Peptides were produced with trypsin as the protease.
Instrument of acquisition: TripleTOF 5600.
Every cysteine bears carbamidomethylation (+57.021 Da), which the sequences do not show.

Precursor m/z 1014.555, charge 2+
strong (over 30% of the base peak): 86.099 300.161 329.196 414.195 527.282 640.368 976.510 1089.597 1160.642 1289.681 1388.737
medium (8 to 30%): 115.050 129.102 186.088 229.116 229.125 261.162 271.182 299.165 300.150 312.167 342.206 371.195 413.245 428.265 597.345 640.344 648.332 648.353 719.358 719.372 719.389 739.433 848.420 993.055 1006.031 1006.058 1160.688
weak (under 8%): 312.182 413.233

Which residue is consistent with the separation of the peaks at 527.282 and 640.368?
Here the gap is 113.086, a match for leucine or isoleucine (L/I) with its residue mass of 113.084.

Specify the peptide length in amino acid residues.
The peptide is 19 residues long.

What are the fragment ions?
329.20	y3
428.27	y4
648.35	y6
719.39	y7
848.42	y8
976.51	y9
1089.60	y10
1160.64	y11
1289.68	y12
1388.74	y13
115.05	b1
186.09	b2
414.20	b4
527.28	b5
640.37	b6
739.43	b7
312.17	y3-NH3
1006.06	prec-NH3++
229.12	LD internal
86.10	L/I immonium

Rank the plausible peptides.
(carb)-AALDLIVEAIKEAGYVPGR
How sure: high, 85%